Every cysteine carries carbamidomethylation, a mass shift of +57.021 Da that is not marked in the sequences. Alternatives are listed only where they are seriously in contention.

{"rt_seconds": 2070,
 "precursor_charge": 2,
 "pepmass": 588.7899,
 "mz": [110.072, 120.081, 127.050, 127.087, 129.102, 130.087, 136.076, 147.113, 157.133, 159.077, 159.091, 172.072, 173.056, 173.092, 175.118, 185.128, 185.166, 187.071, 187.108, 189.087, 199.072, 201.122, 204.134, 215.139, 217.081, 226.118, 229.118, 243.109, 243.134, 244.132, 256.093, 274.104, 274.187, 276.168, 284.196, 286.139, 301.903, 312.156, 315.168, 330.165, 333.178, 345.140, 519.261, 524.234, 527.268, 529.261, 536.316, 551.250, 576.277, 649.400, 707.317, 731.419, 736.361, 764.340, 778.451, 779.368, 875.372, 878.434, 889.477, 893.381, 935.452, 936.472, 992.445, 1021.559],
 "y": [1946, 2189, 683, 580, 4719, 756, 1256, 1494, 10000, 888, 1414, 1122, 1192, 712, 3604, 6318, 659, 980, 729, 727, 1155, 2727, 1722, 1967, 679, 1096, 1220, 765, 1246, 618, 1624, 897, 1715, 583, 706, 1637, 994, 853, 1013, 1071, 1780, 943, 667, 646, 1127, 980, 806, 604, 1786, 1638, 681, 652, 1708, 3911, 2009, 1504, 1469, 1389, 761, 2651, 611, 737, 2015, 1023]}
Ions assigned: 147.113 y(1); 204.134 y(2); 333.178 y(3); 519.261 y(4); 576.277 y(5); 707.317 y(6); 764.340 y(7); 893.381 y(8); 992.445 y(9); 185.128 b(2); 284.196 b(3); 129.102 y(1)-H2O; 130.087 y(1)-NH3; 187.108 y(2)-NH3; 315.168 y(3)-H2O; 875.372 y(8)-H2O; 157.133 a(2); 286.139 internal VEG; 159.091 immonium W
Possible peptides:
1. AIVEGMGWEGK	near certain, 99%
Modified residues: none | Formula: C52H81N13O16S | Calculated monoisotopic mass: 1175.5645 Da | Matched intensity: 46% | Bond coverage: 9 of 10

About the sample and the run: Proteolysis was carried out with trypsin. Note that the data were acquired on Q Exactive with HCD fragmentation.